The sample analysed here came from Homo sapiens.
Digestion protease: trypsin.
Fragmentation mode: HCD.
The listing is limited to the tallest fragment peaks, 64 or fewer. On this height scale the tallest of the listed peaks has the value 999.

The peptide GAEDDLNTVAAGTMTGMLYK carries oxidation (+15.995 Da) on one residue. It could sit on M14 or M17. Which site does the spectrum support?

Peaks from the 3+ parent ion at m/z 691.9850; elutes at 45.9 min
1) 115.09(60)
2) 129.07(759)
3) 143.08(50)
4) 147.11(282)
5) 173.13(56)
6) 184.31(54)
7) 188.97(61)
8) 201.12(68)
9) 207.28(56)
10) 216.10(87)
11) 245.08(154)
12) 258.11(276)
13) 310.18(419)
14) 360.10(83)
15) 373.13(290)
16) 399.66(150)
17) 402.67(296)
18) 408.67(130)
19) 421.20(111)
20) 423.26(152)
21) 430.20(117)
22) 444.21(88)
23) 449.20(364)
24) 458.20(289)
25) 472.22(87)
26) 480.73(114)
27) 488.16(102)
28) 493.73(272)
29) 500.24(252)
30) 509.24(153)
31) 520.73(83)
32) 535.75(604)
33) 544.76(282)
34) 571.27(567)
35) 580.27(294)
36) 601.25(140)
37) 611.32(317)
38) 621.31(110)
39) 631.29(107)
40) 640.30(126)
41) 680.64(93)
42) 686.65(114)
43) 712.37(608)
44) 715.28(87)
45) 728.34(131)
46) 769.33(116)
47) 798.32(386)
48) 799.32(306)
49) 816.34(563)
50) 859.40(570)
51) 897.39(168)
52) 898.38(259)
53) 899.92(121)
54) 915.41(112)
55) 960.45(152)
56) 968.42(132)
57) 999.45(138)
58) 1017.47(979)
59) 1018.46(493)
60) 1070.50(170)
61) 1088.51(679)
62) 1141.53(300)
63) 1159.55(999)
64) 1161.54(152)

Evidence: y5 at 611.32 and y6 at 712.37. Fits M14. Does not fit M17. Assigned site M14: GAEDDLNTVAAGTM(+15.99)TGMLYK.

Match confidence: 0.99
Peak assignments: y1 at 147.11, y2 at 310.18, y3 at 423.26, y5 at 611.32, y6 at 712.37, y7 at 859.40, y7++ at 430.20, y8 at 960.45, y8++ at 480.73, y9 at 1017.47, y9++ at 509.24, y10 at 1088.51, y10++ at 544.76, y11 at 1159.55, y11++ at 580.27, b2 at 129.07, b3 at 258.11, b4 at 373.13, b5 at 488.16, b6 at 601.25, b7 at 715.28, b8 at 816.34, b9 at 915.41, y7-H2O++ at 421.20, y8-NH3++ at 472.22, y9-H2O at 999.45, y9-H2O++ at 500.24, y10-H2O at 1070.50, y10-H2O++ at 535.75, y11-H2O at 1141.53, y11-H2O++ at 571.27, y12-NH3++ at 621.31, y14-H2O++ at 728.34, y17-H2O++ at 899.92, b8-H2O at 798.32, b8-NH3 at 799.32, b9-H2O at 897.39, b9-NH3 at 898.38, b10-H2O at 968.42, int AA-CO at 115.09, int AA at 143.08, int TV-CO at 173.13, int TV at 201.12, int NT at 216.10, int ED at 245.08, int EDD at 360.10